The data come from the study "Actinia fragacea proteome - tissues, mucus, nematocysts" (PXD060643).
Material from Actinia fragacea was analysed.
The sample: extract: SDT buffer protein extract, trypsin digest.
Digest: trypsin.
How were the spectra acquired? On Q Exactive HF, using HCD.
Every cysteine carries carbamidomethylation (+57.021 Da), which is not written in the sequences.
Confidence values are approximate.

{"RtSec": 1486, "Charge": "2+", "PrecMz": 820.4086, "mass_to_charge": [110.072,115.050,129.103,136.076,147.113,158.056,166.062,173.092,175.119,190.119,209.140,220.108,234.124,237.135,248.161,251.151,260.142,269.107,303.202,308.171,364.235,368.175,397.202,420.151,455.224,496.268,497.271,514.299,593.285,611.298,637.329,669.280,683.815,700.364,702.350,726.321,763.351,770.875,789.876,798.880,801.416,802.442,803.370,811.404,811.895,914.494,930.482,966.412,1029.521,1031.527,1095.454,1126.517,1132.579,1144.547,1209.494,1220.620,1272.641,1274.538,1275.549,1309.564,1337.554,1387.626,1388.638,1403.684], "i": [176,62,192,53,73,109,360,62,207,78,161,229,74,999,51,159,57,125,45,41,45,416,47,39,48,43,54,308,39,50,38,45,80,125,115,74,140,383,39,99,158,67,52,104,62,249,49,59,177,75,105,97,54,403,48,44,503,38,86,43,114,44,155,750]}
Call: VHMKDDLTGEPLER - secure
PTMs: none | Monoisotopic mass: 1638.8036 Da | Intensity explained: 65% | Backbone bonds with an ion: 10 of 13 | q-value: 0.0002 | Protein match: Adenylate kinase (LOC116301898, A0A6P8IJK9) | Order not shown by the fragments: G9-E10, P11-E13
Fragment ions: 110.072 -> Imm-H | 175.119 -> y1 | 209.140 -> a2 | 237.135 -> b2 | 260.142 -> MK internal | 269.107 -> HM internal | 368.175 -> b3 | 397.202 -> HMK internal | 496.268 -> b4 | 497.271 -> y4-NH3 | 514.299 -> y4 | 593.285 -> b5-H2O | 611.298 -> b5 | 700.364 -> y6 | 702.350 -> y12 2+ | 726.321 -> b6 | 770.875 -> y13 2+ | 801.416 -> y7 | 811.404 -> prec-H2O 2+ | 811.895 -> prec-NH3 2+ | 914.494 -> y8 | 1029.521 -> y9 | 1126.517 -> b10 | 1144.547 -> y10 | 1272.641 -> y11 | 1403.684 -> y12